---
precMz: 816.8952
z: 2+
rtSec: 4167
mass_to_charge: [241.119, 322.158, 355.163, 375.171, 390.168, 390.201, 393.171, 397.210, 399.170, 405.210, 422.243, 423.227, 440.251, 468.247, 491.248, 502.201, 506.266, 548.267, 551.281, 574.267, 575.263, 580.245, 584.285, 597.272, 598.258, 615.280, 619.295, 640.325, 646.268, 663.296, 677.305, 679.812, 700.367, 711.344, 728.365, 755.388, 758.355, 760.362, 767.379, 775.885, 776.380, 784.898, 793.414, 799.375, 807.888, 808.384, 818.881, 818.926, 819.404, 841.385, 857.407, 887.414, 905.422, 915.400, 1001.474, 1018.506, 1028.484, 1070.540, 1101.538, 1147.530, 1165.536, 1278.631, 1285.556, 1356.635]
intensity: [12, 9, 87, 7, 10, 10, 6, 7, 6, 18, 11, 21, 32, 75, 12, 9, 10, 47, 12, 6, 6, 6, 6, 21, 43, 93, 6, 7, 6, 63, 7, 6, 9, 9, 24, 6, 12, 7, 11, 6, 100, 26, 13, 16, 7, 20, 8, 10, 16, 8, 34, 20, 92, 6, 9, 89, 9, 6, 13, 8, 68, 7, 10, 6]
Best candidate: unassigned
Measured neutral mass: 1631.776 Da

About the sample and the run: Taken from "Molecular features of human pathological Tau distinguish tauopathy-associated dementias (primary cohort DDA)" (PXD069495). The sample derives from Homo sapiens. Cortex homogenised, sarkosyl-insoluble fraction isolated by ultracentrifugation, FASP trypsin digestion with acrylamide alkylation, C18 desalting; nanoElute C18 90 min gradient on timsTOF Pro in DDA-PASEF mode. Recorded for this sample: material: cerebral cortex; clinical group: chronic traumatic encephalopathy; extract: sarkosyl-insoluble fraction. enzyme=trypsin. The peptides were measured on timsTOF Pro.